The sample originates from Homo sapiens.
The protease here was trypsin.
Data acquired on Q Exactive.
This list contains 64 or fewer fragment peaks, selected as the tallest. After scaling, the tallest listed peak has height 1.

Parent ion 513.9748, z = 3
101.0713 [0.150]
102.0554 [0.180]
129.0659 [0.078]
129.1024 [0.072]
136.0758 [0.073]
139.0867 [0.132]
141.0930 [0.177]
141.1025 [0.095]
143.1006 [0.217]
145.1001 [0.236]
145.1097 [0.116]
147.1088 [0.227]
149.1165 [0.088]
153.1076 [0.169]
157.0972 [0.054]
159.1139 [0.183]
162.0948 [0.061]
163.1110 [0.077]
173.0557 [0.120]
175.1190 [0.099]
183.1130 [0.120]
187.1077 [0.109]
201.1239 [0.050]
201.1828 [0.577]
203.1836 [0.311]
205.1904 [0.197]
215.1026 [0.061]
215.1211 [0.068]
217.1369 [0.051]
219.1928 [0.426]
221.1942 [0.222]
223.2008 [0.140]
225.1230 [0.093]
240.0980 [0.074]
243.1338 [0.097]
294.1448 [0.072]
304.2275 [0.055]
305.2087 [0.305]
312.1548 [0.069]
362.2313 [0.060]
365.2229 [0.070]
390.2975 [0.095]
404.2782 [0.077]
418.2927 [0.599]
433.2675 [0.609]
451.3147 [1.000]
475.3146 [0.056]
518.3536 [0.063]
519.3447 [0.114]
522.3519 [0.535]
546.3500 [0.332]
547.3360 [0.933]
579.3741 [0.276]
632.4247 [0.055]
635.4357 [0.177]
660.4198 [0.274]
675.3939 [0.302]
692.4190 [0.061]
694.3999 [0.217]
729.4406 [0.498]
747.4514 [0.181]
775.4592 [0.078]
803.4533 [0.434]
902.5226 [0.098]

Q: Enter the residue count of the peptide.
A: Its length is 9 residues.

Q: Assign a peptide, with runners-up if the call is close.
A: [iTRAQ8plex]-LELSVDGAK[iTRAQ8plex] [confident]

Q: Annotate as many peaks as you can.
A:
y1+: 451.3147
b2+: 547.3360
b1+: 418.2927
y2+: 522.3519
b4-H2O+: 729.4406
whole tag: 305.2087
y3+: 579.3741
b3+: 660.4198
y4+: 694.3999
b4+: 747.4514
imm E: 102.0554
a2+: 519.3447
a1+: 390.2975
y5-H2O+: 775.4592
a3+: 632.4247

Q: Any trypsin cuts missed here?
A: Missed sites: 0.

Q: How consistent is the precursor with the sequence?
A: The calculated m/z equals 513.9783; accordingly, the error equals -6.7 ppm.